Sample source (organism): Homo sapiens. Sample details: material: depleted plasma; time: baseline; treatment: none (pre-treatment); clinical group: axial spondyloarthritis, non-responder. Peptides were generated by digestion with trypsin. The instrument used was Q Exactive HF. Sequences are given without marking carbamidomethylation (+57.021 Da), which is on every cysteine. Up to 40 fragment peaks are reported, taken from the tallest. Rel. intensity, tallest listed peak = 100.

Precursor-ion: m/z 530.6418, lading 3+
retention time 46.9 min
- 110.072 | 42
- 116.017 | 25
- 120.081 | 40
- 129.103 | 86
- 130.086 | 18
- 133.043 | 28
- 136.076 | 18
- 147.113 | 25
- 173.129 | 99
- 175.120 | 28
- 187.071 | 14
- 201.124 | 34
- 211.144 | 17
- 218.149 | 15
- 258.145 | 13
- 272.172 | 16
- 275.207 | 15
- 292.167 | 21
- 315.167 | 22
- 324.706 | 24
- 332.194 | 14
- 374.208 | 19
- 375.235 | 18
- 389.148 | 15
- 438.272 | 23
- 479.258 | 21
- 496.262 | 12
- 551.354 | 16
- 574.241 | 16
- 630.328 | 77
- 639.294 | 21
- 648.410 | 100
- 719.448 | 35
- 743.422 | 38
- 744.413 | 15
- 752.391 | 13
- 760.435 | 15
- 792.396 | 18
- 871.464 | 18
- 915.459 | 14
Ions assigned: y_1-H2O = 129.10 | y_1-NH3 = 130.09 | imm. C(cam) = 133.04 | imm. Y = 136.08 | y_1 = 147.11 | y_2 = 275.21 | y_5 2+ = 324.71 | int(PLY) = 374.21 | int(CLD) = 389.15 | y_3 = 438.27 | y_4 = 551.35 | b_5 = 630.33 | y_5 = 648.41 | y_6 = 719.45 | b_6 = 743.42 | b_7 = 871.46
Top hit: KICLDLQAPLYKK, 99%
Modifications: only the fixed ones
Chemical formula: C73H124N18O19S
Precursor mass error: +1.6 ppm
Cleavages seen: 8 of 12
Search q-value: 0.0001
Protein: Platelet factor 4 (PF4, P02776)
Position in protein: 81-93
Protein's organism: Homo sapiens
Observed mass: 1588.904 Da
Stretches of unproven order: K1-D5